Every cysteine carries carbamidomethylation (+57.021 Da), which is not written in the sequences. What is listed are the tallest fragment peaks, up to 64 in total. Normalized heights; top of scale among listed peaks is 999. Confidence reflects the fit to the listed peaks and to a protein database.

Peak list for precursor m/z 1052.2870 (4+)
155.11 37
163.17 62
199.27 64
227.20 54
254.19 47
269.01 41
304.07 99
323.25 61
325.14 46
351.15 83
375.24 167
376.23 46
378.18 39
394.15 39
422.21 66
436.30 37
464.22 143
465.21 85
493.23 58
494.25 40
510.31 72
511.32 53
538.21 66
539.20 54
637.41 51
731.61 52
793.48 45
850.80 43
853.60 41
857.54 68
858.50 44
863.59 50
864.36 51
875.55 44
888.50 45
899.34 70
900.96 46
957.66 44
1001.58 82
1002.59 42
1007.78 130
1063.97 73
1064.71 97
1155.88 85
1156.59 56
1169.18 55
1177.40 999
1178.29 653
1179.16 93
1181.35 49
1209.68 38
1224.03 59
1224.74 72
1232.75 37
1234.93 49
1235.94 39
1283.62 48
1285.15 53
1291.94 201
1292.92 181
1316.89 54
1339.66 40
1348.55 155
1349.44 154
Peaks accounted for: 637.41 (y5), 863.59 (y7 +PE), 793.48 (y14++), 1007.78 (y18++), 1177.40 (y21++ +PEL), 1234.93 (y22++ +D), 1291.94 (y23++ +N), 1348.55 (y24++ +L), 304.07 (b3 +MGD), 538.21 (b5 +AY), 888.50 (b9), 1001.58 (b10 +L), 1155.88 (b12 +PG), 375.24 (y3 or b4), 1002.59 (b10 M+1)
Shortlist: {"MGDAYPPGVLPGVASVLNDPELSEVIRPTPTGIPEFDLSR": "strong"}
Molecular formula: C188H297N47O60S
Calculated monoisotopic mass: 4205.1355 Da
Error: -3.9 ppm
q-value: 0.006
From protein: BCL9 like (Bcl9l, A0A8I6GJW6)
Protein positions: 1331-1370
Species: Rattus norvegicus
Precursor neutral mass: 4205.119 Da
Order taken from the database: M1-D3, A4-Y5, P6-V9, P11-G12, V13-V16, P20-L22, S23-I26, R27-I33, P34-E35, F36-R40

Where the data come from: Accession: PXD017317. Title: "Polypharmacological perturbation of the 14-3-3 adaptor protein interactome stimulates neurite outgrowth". Organism(s): Rattus norvegicus. Conditions of this sample: material: cortical neuron lysate; time: 7 days in vitro; extract: GST-14-3-3 epsilon pull-down. The digest was prepared with trypsin. The data come from Orbitrap Fusion. Fragments were measured at unit resolution, so match them within 0.5 m/z.